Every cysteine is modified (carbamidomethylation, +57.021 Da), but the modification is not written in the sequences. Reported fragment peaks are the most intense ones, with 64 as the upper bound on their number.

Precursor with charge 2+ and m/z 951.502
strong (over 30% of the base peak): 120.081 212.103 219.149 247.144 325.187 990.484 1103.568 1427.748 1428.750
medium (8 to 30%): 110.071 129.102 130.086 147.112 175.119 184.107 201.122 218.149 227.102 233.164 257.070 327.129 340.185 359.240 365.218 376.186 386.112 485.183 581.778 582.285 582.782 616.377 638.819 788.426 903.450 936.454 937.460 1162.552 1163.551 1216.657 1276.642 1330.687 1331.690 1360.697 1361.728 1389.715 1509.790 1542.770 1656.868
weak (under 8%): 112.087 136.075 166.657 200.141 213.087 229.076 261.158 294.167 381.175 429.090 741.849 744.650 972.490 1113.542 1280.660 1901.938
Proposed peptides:
* VFLDPNILSDDGTVALRG: very strong
Modifications: none; Monoisotopic mass: 1900.9894 Da; Share of listed intensity explained: 50%; Backbone bonds with an ion: 10 of 17; Protein: Prolyl endopeptidase (PREP, P48147); Organism: Homo sapiens; Precursor neutral mass: 1900.989 Da; Order not shown by the fragments: V1-F2, D11-G12, T13-G18
Interpreted peaks: 112.087 (immonium R-NH3); 120.081 (immonium F); 219.149 (a2+); 247.144 (b2+); 325.187 (int PNI); 327.129 (int DPN); 376.186 (int FLD); 616.377 (y6+); 788.426 (y8+); 903.450 (y9+); 990.484 (y10+); 1103.568 (y11+); 1216.657 (y12+); 1330.687 (y13+); 1331.690 (y13+ 13C); 1427.748 (y14+); 1428.750 (y14+ 13C); 1542.770 (y15+)

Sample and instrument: Sample from Homo sapiens. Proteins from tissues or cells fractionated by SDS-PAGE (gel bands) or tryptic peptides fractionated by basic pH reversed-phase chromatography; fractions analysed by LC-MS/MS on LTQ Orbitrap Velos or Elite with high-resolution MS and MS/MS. Sample conditions: clinical group: histologically normal; time: fetal; material: heart; extract: SDS-PAGE gel protein fractionation; method: gel fractionation, LTQ Orbitrap Velos; fraction: 08. Ion dissociation was performed by HCD.